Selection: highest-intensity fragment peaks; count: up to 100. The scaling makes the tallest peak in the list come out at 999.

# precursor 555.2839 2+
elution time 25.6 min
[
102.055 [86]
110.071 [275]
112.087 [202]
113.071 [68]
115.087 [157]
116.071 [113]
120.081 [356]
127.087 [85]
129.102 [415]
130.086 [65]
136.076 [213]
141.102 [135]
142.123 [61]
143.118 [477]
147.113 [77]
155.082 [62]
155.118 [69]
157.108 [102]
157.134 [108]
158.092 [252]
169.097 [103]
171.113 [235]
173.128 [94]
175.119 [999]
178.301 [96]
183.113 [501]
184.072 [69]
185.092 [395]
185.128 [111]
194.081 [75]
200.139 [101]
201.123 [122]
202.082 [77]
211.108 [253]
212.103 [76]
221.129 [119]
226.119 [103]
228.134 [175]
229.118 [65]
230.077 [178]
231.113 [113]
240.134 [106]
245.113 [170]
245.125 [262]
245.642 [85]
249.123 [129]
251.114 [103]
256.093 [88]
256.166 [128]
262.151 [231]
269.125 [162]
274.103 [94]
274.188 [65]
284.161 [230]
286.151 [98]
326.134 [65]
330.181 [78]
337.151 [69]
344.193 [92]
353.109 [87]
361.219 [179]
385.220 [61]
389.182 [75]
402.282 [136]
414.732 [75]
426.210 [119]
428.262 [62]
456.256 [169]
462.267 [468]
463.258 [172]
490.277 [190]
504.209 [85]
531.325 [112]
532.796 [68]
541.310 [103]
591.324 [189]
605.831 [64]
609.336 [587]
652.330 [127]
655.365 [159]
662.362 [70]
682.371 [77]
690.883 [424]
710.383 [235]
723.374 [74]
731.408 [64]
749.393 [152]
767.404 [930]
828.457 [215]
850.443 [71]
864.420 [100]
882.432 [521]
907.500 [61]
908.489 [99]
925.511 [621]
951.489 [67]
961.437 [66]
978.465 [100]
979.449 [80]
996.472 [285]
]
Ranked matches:
1. LNDGTFTVSR | 0.99
Modified residues: none
Elemental formula: C47H76N14O17
Share of listed intensity explained: 41%
Backbone bonds with an ion: 9 of 9
Protein match: P-type domain-containing protein (O3P69_010470, A0AAW0TUN8)
Position in protein: 312-321
Protein's organism: Scylla paramamosain
Observed mass: 1108.553 Da
Peak labels: 175.119 (y1); 767.404 (y7); 609.336 (y5); 882.432 (y8); 462.267 (y4); 120.081 (imm F); 996.472 (y9); 245.125 (y2-NH3); 211.108 (b2-NH3); 158.092 (y1-NH3); 710.383 (y6); 262.151 (y2); 112.087 (imm R-NH3); 591.324 (y5-H2O); 361.219 (y3); 228.134 (b2); 749.393 (y7-H2O); 157.108 (y1-H2O); 200.139 (a2); 978.465 (y9-H2O); 864.420 (y8-H2O); 274.103 (internal-DGT); 344.193 (y3-NH3); 256.093 (internal-DGT-H2O); 979.449 (y9-NH3); 326.134 (b3-NH3)

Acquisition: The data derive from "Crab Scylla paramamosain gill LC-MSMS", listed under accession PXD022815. Organism: Scylla paramamosain. Protein cleavage by trypsin. For these measurements the instrument was Orbitrap Fusion Lumos and fragmentation was done by HCD.